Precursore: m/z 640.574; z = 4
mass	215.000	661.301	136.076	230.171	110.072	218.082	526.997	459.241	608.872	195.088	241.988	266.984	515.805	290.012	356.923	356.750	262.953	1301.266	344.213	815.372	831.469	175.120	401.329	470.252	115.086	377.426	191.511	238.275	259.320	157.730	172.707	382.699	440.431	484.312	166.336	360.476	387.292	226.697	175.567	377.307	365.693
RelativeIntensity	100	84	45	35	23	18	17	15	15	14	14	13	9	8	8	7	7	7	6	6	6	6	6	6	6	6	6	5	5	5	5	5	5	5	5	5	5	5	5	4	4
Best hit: [TMT6plex]-NDSDPTYGQQGHPNTWK[TMT6plex]R
Match probability: 90%
Mods: a TMT 6/10/11-plex tag on the N-terminus and a TMT 6/10/11-plex tag on K17
Bond coverage: 5 of 17
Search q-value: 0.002
Source protein: Lipoma-preferred partner (LPP, Q93052)
Position in protein: 311-328
Organism: Homo sapiens
Residues the ladder does not order: S3-D4, P5-H12, P13-K17
Ions assigned: [(661.301, "b(4)"), (136.076, "imm Y"), (230.171, "intact tag"), (110.072, "imm H"), (459.241, "b(2)"), (515.805, "y(6)++"), (344.213, "b(1)"), (175.120, "y(1)")]

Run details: The sample derives from Homo sapiens. Experimental condition: strain: iPSC line with NKX2-1 GFP and SFTPC tdTomato reporters; material: iPSC-derived alveolar epithelial type 2 cells; genotype: doxycycline-inducible KRAS G12D in AAVS1; extract: whole proteome; tmt mix: doxycycline vs vehicle. The digest was prepared with trypsin. Spectra were acquired on Q Exactive HF-X. Fragment peaks have been charge-reduced to 1+ wherever their charge could be determined.